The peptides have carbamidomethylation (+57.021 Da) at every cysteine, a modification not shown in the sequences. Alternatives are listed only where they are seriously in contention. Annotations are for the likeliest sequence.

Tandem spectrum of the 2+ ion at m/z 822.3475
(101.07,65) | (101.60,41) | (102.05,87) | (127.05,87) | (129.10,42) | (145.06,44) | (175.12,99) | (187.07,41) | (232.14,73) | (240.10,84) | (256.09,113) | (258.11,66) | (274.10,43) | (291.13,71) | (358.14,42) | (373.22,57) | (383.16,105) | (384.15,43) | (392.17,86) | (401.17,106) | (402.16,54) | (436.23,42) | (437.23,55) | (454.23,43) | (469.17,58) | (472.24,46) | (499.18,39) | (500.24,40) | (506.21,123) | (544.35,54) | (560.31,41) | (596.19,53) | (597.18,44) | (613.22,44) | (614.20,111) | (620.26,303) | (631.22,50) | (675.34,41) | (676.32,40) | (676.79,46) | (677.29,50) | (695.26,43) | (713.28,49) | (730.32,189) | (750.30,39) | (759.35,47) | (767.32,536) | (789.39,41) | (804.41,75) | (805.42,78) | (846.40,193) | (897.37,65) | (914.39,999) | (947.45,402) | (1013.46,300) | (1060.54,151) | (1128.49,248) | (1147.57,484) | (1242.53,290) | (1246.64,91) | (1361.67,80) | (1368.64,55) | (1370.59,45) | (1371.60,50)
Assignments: immonium Q at 101.07, immonium E at 102.05, b_2-H2O at 127.05, b_2 at 145.06, y_1 at 175.12, y_2 at 232.14, internal-EQ-H2O at 240.10, b_3-H2O at 256.09, internal-EQ at 258.11, b_3 at 274.10, internal-QND at 358.14, b_4-H2O at 384.15, y_3 at 392.17, b_4 at 402.16, b_5-NH3 at 499.18, y_4 at 506.21, b_6-H2O at 613.22, b_6-NH3 at 614.20, y_5 at 620.26, y_11-H2O 2+ at 676.79, y_11-H2O 2+ iso1 at 677.29, b_7-NH3 at 713.28, y_6-NH3 at 750.30, y_6 at 767.32, y_7-NH3 at 897.37, y_7 at 914.39, y_8 at 1013.46, y_9 at 1128.49, y_10 at 1242.53, y_11 at 1370.59, y_11 iso1 at 1371.60
Match: GSEQNDVFFNNCGR [high]
Calculated monoisotopic mass: 1642.6794 Da
Precursor error: +0.6 ppm
Share of listed intensity explained: 59%
Protein: Chorismate synthase (aroC, A0A6N2RBV6)
Measured neutral mass: 1642.680 Da

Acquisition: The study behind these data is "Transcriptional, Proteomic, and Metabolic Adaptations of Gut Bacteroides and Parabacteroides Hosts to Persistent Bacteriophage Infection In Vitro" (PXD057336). Proteolysis: trypsin. The instrument was Orbitrap Exploris 480, and the fragmentation method was HCD.